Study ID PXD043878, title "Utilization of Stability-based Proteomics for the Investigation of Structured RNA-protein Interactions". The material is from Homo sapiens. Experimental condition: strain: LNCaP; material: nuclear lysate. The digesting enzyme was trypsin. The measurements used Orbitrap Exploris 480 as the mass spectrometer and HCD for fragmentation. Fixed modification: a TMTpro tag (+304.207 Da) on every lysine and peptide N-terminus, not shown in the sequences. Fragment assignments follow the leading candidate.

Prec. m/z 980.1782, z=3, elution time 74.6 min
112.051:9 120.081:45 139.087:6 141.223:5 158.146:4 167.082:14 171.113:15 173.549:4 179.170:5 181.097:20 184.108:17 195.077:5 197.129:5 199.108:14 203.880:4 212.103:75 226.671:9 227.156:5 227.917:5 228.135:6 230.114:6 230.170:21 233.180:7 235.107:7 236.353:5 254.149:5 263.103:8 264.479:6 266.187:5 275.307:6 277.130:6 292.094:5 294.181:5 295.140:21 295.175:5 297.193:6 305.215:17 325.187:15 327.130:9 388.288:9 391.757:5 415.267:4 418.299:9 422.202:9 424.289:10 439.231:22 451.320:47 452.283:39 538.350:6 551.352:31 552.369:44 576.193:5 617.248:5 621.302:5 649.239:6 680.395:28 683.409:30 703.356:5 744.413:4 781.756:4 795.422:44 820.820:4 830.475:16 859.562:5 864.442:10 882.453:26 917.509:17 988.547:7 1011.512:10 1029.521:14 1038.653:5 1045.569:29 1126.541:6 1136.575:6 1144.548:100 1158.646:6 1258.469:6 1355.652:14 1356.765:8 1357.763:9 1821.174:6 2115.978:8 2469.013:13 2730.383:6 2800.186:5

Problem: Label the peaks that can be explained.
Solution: 451.320 = y1 +K; 552.369 = y2 +T; 683.409 = y3 +M; 830.475 = y4 +F; 917.509 = y5 +S; 988.547 = y6 +A; 1045.569 = y7 +G; 1158.646 = y8 +I; 452.283 = b1 +F; 551.352 = b2 +V; 680.395 = b3 +E; 795.422 = b4 +D; 882.453 = b5 +S; 1029.521 = b6 +F; 1144.548 = b7 +D; 1355.652 = b9 +PN; 864.442 = b5-18; 1011.512 = b6-18; 1126.541 = b7-18; 424.289 = a1; 171.113 = internal-IG; 181.097 = internal-PT-18; 184.108 = internal-PN-28; 199.108 = internal-PT; 212.103 = internal-PN; 228.135 = internal-NI; 235.107 = internal-SF; 263.103 = internal-FD; 325.187 = internal-PNI; 327.130 = internal-DPN; 439.231 = internal-PNIN; 120.081 = imm F; 305.215 = tag ion

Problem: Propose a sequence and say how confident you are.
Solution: FVEDSFDPNINPTIGASFMTK
ID confidence: 99%

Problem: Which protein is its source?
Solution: Ras-related protein Rab-22A (RAB22A, Q9UL26), residues 25 to 45.

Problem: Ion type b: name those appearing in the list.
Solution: b1, b2, b3, b4, b5, b6, b7 and b9.